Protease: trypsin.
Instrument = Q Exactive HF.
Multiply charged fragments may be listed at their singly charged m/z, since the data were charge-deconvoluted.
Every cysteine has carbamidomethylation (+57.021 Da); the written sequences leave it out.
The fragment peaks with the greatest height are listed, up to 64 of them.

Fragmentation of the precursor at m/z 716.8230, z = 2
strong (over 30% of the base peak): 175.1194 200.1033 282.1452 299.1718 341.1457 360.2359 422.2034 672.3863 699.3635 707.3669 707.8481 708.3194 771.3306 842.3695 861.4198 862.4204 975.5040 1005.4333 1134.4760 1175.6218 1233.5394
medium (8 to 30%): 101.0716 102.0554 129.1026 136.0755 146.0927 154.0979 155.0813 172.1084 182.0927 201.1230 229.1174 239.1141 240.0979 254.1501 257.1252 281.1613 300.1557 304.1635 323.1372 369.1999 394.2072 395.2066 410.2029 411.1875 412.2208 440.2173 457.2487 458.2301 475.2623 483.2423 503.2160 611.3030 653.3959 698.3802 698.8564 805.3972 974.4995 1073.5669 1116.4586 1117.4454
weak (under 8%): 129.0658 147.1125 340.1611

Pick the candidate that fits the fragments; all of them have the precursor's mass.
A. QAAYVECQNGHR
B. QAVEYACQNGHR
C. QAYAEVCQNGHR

Answer B: QAVEYACQNGHR. Tally of matched b and y ions: 7 for A, 12 for B and 7 for C.

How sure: 0.99
Fragment matches:
y1 175.1194
y3 369.1999
y4 483.2423
y5 611.3030
y6 771.3306
y7 842.3695
y8 1005.4333
y8^2 503.2160
y9 1134.4760
y10 1233.5394
b2 200.1033
b3 299.1718
y9-H2O 1116.4586
y9-NH3 1117.4454
b2-H2O 182.0927
b3-H2O 281.1613
b3-NH3 282.1452
b4-H2O 410.2029
b4-NH3 411.1875
a1 101.0716
a2 172.1084
internal VE-CO 201.1230
internal VE 229.1174
internal AVE 300.1557
imm. E 102.0554
imm. Y 136.0755